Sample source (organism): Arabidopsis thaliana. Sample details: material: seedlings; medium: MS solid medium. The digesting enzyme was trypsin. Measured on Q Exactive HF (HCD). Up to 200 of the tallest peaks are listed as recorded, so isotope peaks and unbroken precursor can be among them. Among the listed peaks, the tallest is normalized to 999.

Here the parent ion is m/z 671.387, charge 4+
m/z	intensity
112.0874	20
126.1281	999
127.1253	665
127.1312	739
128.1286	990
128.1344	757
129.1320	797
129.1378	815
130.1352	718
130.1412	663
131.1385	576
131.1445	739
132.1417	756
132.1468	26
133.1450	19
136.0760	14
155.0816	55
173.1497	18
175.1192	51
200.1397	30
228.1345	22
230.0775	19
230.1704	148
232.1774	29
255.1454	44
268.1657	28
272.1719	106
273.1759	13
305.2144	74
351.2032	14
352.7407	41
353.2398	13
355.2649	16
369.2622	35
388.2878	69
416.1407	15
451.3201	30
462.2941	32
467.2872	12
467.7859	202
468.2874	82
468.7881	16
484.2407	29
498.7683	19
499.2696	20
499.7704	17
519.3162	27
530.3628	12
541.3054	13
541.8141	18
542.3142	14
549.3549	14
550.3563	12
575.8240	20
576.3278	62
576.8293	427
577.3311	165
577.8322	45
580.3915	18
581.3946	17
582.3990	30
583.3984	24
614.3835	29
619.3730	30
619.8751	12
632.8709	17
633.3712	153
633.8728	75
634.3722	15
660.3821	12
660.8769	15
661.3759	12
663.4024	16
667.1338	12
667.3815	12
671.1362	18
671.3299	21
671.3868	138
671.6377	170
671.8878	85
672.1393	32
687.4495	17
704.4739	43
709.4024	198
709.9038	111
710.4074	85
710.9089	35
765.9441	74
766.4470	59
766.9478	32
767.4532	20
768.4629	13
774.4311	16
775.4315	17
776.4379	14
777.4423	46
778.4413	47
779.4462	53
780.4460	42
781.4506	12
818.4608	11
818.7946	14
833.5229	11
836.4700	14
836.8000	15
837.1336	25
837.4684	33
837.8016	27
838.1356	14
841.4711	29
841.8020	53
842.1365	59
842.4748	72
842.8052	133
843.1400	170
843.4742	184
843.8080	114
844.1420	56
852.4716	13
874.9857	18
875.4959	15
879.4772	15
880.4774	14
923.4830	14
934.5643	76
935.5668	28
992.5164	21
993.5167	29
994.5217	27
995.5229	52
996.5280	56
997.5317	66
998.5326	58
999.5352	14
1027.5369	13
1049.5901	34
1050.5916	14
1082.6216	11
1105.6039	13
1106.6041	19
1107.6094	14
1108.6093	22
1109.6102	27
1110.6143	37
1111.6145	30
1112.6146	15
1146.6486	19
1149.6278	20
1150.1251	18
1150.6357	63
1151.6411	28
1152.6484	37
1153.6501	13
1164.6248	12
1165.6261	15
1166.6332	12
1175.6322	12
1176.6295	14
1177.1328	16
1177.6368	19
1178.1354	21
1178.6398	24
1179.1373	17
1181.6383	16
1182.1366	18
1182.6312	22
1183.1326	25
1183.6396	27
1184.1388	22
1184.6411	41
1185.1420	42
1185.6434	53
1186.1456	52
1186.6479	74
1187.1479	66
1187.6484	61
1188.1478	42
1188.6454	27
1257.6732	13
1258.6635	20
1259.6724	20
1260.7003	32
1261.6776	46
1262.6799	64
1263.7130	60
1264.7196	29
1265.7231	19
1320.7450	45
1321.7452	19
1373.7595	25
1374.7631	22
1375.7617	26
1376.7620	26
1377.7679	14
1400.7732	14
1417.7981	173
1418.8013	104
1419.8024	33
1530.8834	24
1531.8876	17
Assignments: reporter at 126.13, reporter at 128.13, reporter at 129.14, reporter at 129.13, reporter at 128.13, reporter at 132.14, reporter at 131.14, reporter at 127.13, reporter at 130.14, reporter at 127.13, reporter at 130.14, reporter at 131.14, b5++ at 576.83, y5++ at 467.79, y10++ at 709.40, y10+ at 1417.80, precursor++++ isotope at 671.64, b5++ isotope at 577.33, b6++ at 633.37, precursor++++ at 671.39, y10++ isotope at 709.90, y2+ at 272.17, y10+ isotope at 1418.80, precursor++++ 2nd isotope at 671.89, y10++ 2nd isotope at 710.41, y5++ isotope at 468.29, y5+ at 934.56, b6++ isotope at 633.87, y11++ at 765.94, cleaved tag at 305.21, y7+ at 1150.64, y8+ at 1263.71, y11++ isotope at 766.45, internal PG at 155.08, y1+ at 175.12, y9+ at 1320.75, b5++ 2nd isotope at 577.83, y2-NH3+ at 255.15, y3+ at 704.47, y3++ at 352.74, b5+ at 1152.65, y10++ 3rd isotope at 710.91, b1++ at 369.26, y6+ at 1049.59, y10+ 2nd isotope at 1419.80, precursor++++ 3rd isotope at 672.14, b3++ at 462.29, y11++ 2nd isotope at 766.95, internal PGLTD at 484.24, y8+ isotope at 1264.72, y7+ isotope at 1151.64, y5+ isotope at 935.57, internal LPG at 268.17, b4++ at 519.32, reporter at 132.15, y11+ at 1530.88, immonium R-NH3 at 112.09, y11++ 3rd isotope at 767.45, y7++ at 575.82, y8+ 2nd isotope at 1265.72, y9+ isotope at 1321.75, reporter at 133.15, internal ND at 230.08, b11++ at 874.99, y11+ isotope at 1531.89, y3-NH3+ at 687.45, internal TEK(+304.21) at 663.40, y5++ 2nd isotope at 468.79, b6++ 2nd isotope at 634.37, internal GEND at 416.14, y9++ at 660.88, y10-NH3+ at 1400.77, y6+ isotope at 1050.59, y3++ isotope at 353.24, b5+ isotope at 1153.65, y2+ isotope at 273.18, precursor-NH3++++ at 667.13, y9++ isotope at 661.38, internal K(+304.21)P at 530.36, precursor-NH3++++ isotope at 667.38, y4+ at 833.52
Peptide call: (+304.21)-K(+304.21)GENDLPGLTDTEK(+304.21)PR
Match probability: 0.99
Not ruled out: -
Modified residues: a TMTpro tag on the N-terminus, a TMTpro tag on K1 and a TMTpro tag on K14
Chemical formula: C98[13C]21H199N25[15N]6O37
Calculated monoisotopic mass: 2681.5170 Da
Explained intensity: 77%
Bond coverage: 14 of 15
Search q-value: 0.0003
Observed mass: 2681.519 Da